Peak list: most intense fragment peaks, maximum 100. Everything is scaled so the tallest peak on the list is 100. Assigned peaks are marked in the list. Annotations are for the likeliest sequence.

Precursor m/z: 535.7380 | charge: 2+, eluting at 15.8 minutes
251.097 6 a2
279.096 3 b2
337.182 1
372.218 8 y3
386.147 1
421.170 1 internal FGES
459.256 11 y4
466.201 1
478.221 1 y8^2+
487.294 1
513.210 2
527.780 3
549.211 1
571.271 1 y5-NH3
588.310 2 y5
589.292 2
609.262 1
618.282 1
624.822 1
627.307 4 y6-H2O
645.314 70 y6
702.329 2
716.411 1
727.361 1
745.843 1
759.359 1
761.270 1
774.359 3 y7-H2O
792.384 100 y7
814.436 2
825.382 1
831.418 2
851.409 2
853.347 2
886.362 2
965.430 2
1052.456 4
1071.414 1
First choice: DYFGESPQK - near certain, 99%
Monoisotopic mass: 1069.4716 Da; Matched intensity: 83%; Backbone bonds with an ion: 6 of 8; From protein: Mitochondrial aspartate-glutamate transporter AGC1 (PDIGIT_LOCUS9158, A0A9W4UGH8); Order taken from the database: P7-K9

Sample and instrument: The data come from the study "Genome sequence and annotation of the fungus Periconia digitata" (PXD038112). Source species: Periconia digitata. The protease used was trypsin. Mass spectrometer: timsTOF Pro.